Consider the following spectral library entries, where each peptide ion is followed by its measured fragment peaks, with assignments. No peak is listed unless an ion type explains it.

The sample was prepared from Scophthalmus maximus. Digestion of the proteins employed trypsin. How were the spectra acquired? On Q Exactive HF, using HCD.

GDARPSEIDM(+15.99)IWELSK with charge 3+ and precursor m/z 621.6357
Mz = 1088.459 | i = 269 | assignment = b_10; Mz = 1037.495 | i = 182 | assignment = y_8; Mz = 973.501 | i = 108 | assignment = y_8-CH4SO
Mz = 941.435 | i = 351 | assignment = b_9; Mz = 922.469 | i = 193 | assignment = y_7; Mz = 826.413 | i = 221 | assignment = b_8
Mz = 798.412 | i = 105 | assignment = a_8; Mz = 775.441 | i = 525 | assignment = y_6; Mz = 713.321 | i = 760 | assignment = b_7
Mz = 662.351 | i = 999 | assignment = y_5; Mz = 600.305 | i = 286 | assignment = p-CH4SO 3+; Mz = 544.740 | i = 178 | assignment = b_10 2+
Mz = 476.271 | i = 220 | assignment = y_4; Mz = 400.198 | i = 158 | assignment = b_4; Mz = 376.155 | i = 86 | assignment = internal-IDM(+15.99)
Mz = 347.229 | i = 223 | assignment = y_3; Mz = 234.145 | i = 230 | assignment = y_2; Mz = 159.092 | i = 214 | assignment = immonium W
Mz = 147.113 | i = 306 | assignment = y_1; Mz = 130.086 | i = 142 | assignment = y_1-NH3; Mz = 129.102 | i = 386 | assignment = y_1-H2O
Estimated confidence: 99%

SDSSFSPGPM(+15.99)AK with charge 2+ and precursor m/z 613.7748
Mz = 1024.477 | i = 112 | assignment = y_10; Mz = 960.477 | i = 66 | assignment = y_10-CH4SO; Mz = 937.444 | i = 144 | assignment = y_9
Mz = 873.449 | i = 51 | assignment = y_9-CH4SO; Mz = 850.414 | i = 230 | assignment = y_8; Mz = 786.415 | i = 80 | assignment = y_8-CH4SO
Mz = 703.344 | i = 559 | assignment = y_7; Mz = 685.332 | i = 41 | assignment = y_7-H2O; Mz = 639.349 | i = 125 | assignment = y_7-CH4SO
Mz = 616.312 | i = 999 | assignment = y_6; Mz = 605.274 | i = 51 | assignment = p-H2O 2+ 13C; Mz = 604.770 | i = 39 | assignment = p-H2O 2+
Mz = 593.219 | i = 50 | assignment = b_6-H2O; Mz = 552.315 | i = 287 | assignment = y_6-CH4SO; Mz = 524.201 | i = 38 | assignment = b_5
Mz = 519.259 | i = 114 | assignment = y_5; Mz = 506.188 | i = 59 | assignment = b_5-H2O; Mz = 503.738 | i = 41 | assignment = y_10-H2O 2+
Mz = 462.240 | i = 86 | assignment = y_4; Mz = 455.262 | i = 43 | assignment = y_5-CH4SO; Mz = 409.175 | i = 38 | assignment = internal-SSFS
Mz = 377.129 | i = 38 | assignment = b_4; Mz = 359.120 | i = 175 | assignment = b_4-H2O; Mz = 322.138 | i = 36 | assignment = internal-SSF
Mz = 308.658 | i = 49 | assignment = y_6 2+; Mz = 304.130 | i = 88 | assignment = internal-SSF-H2O; Mz = 290.099 | i = 107 | assignment = b_3
Mz = 272.088 | i = 113 | assignment = b_3-H2O; Mz = 235.108 | i = 85 | assignment = internal-SF; Mz = 218.149 | i = 47 | assignment = y_2
Mz = 207.113 | i = 42 | assignment = internal-SF-CO; Mz = 203.066 | i = 332 | assignment = b_2; Mz = 175.072 | i = 142 | assignment = a_2
Mz = 147.112 | i = 54 | assignment = y_1; Mz = 129.102 | i = 51 | assignment = y_1-H2O; Mz = 120.081 | i = 188 | assignment = immonium F
Estimated confidence: 99%

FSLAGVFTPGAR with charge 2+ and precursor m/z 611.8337
Mz = 988.557 | i = 105 | assignment = y_10; Mz = 875.472 | i = 547 | assignment = y_9; Mz = 804.435 | i = 822 | assignment = y_8
Mz = 747.419 | i = 184 | assignment = y_7; Mz = 648.347 | i = 580 | assignment = y_6; Mz = 501.280 | i = 158 | assignment = y_5
Mz = 400.227 | i = 168 | assignment = y_4; Mz = 341.218 | i = 99 | assignment = internal-LAGV; Mz = 330.182 | i = 388 | assignment = b_3-H2O
Mz = 235.109 | i = 224 | assignment = b_2; Mz = 228.134 | i = 511 | assignment = internal-AGV; Mz = 217.097 | i = 107 | assignment = b_2-H2O
Mz = 207.113 | i = 137 | assignment = a_2; Mz = 175.119 | i = 183 | assignment = y_1; Mz = 120.081 | i = 999 | assignment = immonium F
Estimated confidence: 99%

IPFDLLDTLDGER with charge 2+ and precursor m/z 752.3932
Mz = 1390.686 | i = 172 | assignment = y_12; Mz = 1293.637 | i = 679 | assignment = y_11; Mz = 1146.568 | i = 626 | assignment = y_10
Mz = 1031.537 | i = 433 | assignment = y_9; Mz = 918.455 | i = 705 | assignment = y_8; Mz = 805.370 | i = 686 | assignment = y_7
Mz = 743.883 | i = 101 | assignment = p-NH3 2+; Mz = 743.385 | i = 93 | assignment = p-H2O 2+; Mz = 701.352 | i = 122 | assignment = internal-PFDLLD
Mz = 695.846 | i = 950 | assignment = y_12 2+; Mz = 690.341 | i = 342 | assignment = y_6; Mz = 687.348 | i = 119 | assignment = y_12-H2O 2+ 13C
Mz = 686.842 | i = 108 | assignment = y_12-H2O 2+; Mz = 476.207 | i = 103 | assignment = y_4; Mz = 473.240 | i = 438 | assignment = b_4
Mz = 361.183 | i = 315 | assignment = y_3; Mz = 360.156 | i = 536 | assignment = internal-PFD; Mz = 245.129 | i = 208 | assignment = internal-PF
Mz = 229.117 | i = 100 | assignment = internal-DL; Mz = 217.134 | i = 225 | assignment = internal-PF-CO; Mz = 211.144 | i = 271 | assignment = b_2
Mz = 201.123 | i = 83 | assignment = internal-DL-CO; Mz = 183.149 | i = 351 | assignment = a_2; Mz = 175.119 | i = 256 | assignment = y_1
Mz = 120.081 | i = 999 | assignment = immonium F
Estimated confidence: 90%